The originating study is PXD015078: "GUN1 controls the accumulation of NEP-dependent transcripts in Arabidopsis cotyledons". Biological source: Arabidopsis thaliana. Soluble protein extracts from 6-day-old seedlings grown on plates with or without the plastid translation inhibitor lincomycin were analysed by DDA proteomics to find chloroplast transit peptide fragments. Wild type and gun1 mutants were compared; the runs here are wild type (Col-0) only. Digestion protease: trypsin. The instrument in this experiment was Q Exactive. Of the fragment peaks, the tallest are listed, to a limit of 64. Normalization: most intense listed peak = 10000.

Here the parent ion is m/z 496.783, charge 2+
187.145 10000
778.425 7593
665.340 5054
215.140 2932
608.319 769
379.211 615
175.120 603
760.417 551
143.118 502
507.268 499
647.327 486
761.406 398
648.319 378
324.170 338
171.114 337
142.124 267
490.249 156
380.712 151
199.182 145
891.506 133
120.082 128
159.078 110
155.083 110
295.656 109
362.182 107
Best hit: TLLGTQGFR
Assignment confidence: almost certain, 99%
Modifications: none | Theoretical neutral mass: 991.5451 Da | Matched intensity: 97% | Bonds covered: 7 of 8 | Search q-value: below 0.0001 | Order not fixed by the main ion series: G7-F8
Fragment ions:
120.082 → imm(F)
143.118 → int. LG-CO
159.078 → int. GT
171.114 → int. LG
175.120 → y1
187.145 → a2
215.140 → b2
295.656 → y5-H2O²⁺
324.170 → y6-H2O²⁺
362.182 → y3-NH3
379.211 → y3
380.712 → y7-H2O²⁺
507.268 → y4
608.319 → y5
647.327 → y6-H2O
648.319 → y6-NH3
665.340 → y6
760.417 → y7-H2O
778.425 → y7
891.506 → y8